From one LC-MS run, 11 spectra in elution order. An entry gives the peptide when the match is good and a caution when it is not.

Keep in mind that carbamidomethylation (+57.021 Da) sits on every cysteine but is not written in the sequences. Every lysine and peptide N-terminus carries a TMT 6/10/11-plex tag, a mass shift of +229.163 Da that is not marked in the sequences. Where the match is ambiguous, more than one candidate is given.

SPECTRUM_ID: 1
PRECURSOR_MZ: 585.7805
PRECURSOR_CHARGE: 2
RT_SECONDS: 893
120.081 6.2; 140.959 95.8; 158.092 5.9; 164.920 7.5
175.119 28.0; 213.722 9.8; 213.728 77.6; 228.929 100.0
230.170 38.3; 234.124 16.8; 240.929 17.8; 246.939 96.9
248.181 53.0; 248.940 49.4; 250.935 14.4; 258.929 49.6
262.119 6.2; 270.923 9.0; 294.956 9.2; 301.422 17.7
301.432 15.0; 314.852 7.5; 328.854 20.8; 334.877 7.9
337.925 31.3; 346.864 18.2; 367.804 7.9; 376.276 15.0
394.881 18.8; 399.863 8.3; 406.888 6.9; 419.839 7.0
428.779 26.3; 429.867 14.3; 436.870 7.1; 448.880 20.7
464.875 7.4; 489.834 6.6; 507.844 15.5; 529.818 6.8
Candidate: not identified

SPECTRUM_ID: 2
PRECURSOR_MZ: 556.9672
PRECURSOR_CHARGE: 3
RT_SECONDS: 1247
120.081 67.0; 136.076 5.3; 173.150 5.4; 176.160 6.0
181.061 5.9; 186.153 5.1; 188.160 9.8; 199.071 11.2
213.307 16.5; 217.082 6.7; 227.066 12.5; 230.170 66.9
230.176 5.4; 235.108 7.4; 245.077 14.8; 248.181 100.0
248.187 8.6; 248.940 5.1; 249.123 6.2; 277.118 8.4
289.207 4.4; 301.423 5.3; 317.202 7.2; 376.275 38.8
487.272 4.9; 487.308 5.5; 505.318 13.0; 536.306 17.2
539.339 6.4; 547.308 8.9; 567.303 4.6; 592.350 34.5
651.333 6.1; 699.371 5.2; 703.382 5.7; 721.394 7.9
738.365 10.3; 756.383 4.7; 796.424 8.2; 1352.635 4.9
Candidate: EQTREPCYK, probability 85% or something else, probability 15%
Fragment matches:
ion	m/z
cleaved tag	230.17
y1	376.28
y4	796.42
y2	539.34
Imm-Y	136.08
y3	699.37
b2	487.27

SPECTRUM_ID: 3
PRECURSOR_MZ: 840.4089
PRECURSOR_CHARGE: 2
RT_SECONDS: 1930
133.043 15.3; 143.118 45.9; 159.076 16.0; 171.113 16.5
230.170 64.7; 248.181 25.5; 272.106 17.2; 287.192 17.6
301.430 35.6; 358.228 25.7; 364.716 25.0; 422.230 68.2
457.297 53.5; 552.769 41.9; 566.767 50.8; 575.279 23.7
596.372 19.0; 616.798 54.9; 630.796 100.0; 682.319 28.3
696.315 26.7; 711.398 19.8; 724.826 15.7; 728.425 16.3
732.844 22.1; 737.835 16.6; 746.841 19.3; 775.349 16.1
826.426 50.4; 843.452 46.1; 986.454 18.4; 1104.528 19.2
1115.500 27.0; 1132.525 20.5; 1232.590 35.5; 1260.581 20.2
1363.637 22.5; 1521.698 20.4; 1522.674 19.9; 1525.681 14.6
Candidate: no reliable match

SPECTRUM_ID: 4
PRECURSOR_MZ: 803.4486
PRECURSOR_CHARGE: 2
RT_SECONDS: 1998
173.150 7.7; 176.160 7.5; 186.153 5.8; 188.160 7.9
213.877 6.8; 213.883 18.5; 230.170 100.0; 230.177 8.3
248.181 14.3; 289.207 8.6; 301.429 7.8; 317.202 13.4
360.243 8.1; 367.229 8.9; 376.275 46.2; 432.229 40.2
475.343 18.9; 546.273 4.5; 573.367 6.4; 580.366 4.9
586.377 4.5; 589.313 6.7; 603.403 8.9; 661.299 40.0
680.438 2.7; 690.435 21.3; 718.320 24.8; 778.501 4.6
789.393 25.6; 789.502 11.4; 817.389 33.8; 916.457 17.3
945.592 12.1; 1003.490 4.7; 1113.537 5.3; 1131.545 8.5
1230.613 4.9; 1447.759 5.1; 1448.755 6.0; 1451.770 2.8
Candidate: METEPVSQVK, probability 35% or something else, probability 65%
Fragment matches:
ion	m/z
cleaved tag	230.17
y1	376.28
b5	817.39
a5	789.39
y4	690.44
y2	475.34
b6	916.46
y5	789.50
y3	603.40
b8	1131.55
b8-H2O	1113.54
b9	1230.61
b7	1003.49
y3-NH3	586.38

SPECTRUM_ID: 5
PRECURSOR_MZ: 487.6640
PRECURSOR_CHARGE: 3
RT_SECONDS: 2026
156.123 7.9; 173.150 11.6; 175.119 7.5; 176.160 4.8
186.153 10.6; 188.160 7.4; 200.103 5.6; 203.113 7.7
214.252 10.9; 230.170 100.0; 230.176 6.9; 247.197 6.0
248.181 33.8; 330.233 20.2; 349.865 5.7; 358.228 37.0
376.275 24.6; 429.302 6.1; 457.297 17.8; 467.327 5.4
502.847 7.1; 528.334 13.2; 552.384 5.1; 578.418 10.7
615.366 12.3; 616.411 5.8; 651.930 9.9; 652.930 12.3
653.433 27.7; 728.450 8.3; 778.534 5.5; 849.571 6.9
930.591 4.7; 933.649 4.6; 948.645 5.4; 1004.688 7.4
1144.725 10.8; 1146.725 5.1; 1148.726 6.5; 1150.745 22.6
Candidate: IANSLKK, probability 30% or INASLKK, probability 25% or AVQISKK, probability 5% or something else, probability 40%
Fragment matches (first sequence):
ion	m/z
cleaved tag	230.17
y1	376.28
b3	528.33
b4	615.37
b5	728.45
y4++	467.33
y4	933.65

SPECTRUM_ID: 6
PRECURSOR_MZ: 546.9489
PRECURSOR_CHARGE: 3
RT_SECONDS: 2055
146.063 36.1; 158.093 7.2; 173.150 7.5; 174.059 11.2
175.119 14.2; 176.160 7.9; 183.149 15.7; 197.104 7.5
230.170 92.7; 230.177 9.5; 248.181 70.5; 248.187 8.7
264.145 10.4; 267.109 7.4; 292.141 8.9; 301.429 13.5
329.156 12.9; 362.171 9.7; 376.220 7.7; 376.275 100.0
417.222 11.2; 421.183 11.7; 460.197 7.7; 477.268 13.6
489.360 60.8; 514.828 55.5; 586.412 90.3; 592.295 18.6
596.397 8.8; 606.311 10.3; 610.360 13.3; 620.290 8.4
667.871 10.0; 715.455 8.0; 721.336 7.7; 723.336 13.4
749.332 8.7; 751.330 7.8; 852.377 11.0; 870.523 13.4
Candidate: no confident match

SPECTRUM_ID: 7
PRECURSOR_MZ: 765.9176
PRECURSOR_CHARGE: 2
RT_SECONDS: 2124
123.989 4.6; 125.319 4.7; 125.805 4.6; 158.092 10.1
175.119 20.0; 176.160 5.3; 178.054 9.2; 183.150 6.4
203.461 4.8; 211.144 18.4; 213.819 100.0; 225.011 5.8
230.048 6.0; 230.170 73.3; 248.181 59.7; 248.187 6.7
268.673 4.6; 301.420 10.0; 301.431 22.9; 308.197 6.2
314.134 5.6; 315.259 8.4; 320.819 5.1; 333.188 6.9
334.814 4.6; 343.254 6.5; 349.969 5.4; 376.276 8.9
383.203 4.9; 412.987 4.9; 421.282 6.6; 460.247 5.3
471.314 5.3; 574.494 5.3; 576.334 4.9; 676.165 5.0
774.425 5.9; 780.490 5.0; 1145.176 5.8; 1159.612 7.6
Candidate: no confident match

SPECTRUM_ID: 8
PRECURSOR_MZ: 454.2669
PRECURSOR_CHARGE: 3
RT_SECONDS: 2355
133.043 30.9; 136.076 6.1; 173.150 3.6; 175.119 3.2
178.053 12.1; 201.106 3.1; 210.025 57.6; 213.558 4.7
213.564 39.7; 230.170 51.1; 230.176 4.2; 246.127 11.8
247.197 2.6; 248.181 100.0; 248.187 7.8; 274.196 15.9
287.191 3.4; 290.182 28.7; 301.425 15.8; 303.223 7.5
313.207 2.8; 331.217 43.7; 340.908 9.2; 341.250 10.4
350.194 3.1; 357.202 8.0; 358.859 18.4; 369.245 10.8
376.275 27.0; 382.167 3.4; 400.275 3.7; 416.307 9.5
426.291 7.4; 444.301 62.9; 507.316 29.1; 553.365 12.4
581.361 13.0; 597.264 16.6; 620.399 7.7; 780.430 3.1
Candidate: TLHCLMK, probability 90%
Fragment matches:
ion	m/z
b2	444.30
cleaved tag	230.17
b1	331.22
Imm-C(cam)	133.04
y2	507.32
y1	376.28
b3	581.36
a3	553.37
a2	416.31
y3	620.40
a1	303.22
b2-H2O	426.29
y4	780.43

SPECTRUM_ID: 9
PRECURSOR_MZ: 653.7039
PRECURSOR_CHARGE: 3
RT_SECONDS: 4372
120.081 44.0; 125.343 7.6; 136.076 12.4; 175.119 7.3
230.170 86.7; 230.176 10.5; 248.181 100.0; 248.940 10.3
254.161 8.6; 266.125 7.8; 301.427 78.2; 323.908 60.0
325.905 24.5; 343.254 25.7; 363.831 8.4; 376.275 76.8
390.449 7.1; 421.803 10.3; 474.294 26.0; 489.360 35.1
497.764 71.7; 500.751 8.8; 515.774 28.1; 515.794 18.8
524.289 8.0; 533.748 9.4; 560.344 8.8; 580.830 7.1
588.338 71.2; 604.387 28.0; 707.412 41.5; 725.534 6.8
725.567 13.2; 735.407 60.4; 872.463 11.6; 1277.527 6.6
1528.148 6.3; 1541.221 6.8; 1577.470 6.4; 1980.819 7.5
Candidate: LMNFHQNLQDIK, probability 98%
Fragment matches:
ion	m/z
cleaved tag	230.17
y1	376.28
b3	588.34
b4	735.41
Imm-F	120.08
a4	707.41
y2	489.36
y3	604.39
b2	474.29
b1	343.25
b5	872.46
a3	560.34

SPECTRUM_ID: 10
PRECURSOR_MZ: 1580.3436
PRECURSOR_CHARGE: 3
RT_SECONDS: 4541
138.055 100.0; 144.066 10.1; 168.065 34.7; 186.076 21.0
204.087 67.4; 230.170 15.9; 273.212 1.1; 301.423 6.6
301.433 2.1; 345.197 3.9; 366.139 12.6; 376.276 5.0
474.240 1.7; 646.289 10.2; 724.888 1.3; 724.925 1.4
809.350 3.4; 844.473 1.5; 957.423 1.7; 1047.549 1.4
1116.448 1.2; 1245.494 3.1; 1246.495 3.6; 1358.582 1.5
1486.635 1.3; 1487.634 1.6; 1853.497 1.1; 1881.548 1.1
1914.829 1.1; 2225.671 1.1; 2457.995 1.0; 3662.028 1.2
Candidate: no confident match

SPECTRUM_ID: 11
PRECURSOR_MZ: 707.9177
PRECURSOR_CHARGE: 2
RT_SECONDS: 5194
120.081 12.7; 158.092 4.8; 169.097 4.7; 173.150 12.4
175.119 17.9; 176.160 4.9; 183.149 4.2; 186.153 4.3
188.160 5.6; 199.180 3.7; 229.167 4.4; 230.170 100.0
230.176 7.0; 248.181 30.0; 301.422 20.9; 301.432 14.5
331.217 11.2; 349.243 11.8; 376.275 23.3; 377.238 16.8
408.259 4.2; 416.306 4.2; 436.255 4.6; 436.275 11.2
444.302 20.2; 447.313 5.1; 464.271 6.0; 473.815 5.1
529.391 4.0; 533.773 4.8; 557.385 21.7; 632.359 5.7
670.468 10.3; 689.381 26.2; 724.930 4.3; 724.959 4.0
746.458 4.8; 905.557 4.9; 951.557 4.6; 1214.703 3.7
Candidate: unassigned

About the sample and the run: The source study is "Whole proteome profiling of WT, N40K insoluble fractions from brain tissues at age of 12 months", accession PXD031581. Source organism: Mus musculus. Conditions of this sample: run type: fraction series; material: hippocampus; time: 12 months of age; extract: RIPA-insoluble fraction (8 M urea, 2% SDS); tmt mix: wild type and N40K transgenic; fraction: 30. enzyme=trypsin. Instrument used: Q Exactive HF. Fragmentation used: HCD.